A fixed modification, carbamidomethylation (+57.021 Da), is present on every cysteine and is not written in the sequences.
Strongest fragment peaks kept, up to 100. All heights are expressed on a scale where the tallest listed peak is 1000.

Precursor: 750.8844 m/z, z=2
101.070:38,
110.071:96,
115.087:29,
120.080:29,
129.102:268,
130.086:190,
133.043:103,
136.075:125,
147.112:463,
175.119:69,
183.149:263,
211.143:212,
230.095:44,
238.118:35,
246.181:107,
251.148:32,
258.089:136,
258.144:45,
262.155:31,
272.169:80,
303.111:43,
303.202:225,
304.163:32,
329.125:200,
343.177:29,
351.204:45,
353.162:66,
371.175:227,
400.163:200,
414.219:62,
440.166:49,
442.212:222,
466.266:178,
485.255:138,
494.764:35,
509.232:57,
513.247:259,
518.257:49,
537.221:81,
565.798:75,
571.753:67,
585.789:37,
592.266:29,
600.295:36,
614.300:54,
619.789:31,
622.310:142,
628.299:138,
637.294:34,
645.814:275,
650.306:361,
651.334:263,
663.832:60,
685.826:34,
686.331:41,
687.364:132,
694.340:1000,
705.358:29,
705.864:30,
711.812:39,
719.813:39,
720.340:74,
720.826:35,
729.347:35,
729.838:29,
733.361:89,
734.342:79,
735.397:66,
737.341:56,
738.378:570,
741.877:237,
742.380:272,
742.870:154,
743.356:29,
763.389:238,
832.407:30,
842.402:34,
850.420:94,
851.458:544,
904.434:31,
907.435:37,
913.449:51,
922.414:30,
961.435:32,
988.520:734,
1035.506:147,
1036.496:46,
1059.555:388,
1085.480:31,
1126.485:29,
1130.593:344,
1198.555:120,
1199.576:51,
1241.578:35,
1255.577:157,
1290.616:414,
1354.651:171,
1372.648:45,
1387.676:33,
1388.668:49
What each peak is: y1 +K at 147.112; y2 +V at 246.181; y3 +G at 303.202; y4 +Y at 466.266; y6 +GQ at 651.334; y7 +S at 738.378; y8 +L at 851.458; y9 +H at 988.520; y9 2+ at 494.764; y10 +A at 1059.555; y11 +A at 1130.593; y11 2+ at 565.798; y12 +C at 1290.616; y12 2+ at 645.814; y13 +P at 1387.676; y13 2+ at 694.340; b2 +LP at 211.143; b3 +C at 371.175; b4 +A at 442.212; b5 +A at 513.247; b6 +H at 650.306; b7 +L at 763.389; b8 +S at 850.420; b9 +G at 907.435; b10 +Q at 1035.506; b10 2+ at 518.257; b11 +Y at 1198.555; b12 +G at 1255.577; b12 2+ at 628.299; b13 +V at 1354.651; y1-H2O at 129.102; y1-NH3 at 130.086; y12-NH3 2+ at 637.294; y13-NH3 2+ at 685.826; b3-H2O at 353.162; b8-H2O at 832.407; b12-NH3 2+ at 619.789; a2 at 183.149; a3 at 343.177; a4 at 414.219; a5 at 485.255; a6 at 622.310; a7 at 735.397; precursor-H2O 2+ at 741.877; precursor-NH3 2+ at 742.380; PC-CO internal at 230.095; HL internal at 251.148; PC internal at 258.089; LSG internal at 258.144; CAA internal at 303.111; PCA internal at 329.125; PCAA internal at 400.163; CAAH internal at 440.166; PCAAH internal at 537.221; Q immonium at 101.070; H immonium at 110.071; C(cam) immonium at 133.043; Y immonium at 136.075; y13-NH3 2+ isotope at 686.331; y13 isotope at 1388.668
Likeliest peptide: LPCAAHLSGQYGVK
How sure: secure
Other contenders: nothing close
Modified residues: only the fixed ones
Elemental formula: C66H105N19O19S
Calculated mass: 1499.7555 Da
Error: -0.8 ppm
Share of listed intensity explained: 85%
Cleavage: one end was not made by the enzyme

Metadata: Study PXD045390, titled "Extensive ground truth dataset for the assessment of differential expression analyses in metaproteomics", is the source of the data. Cleavage enzyme: trypsin. Setup: Orbitrap Exploris 480, HCD.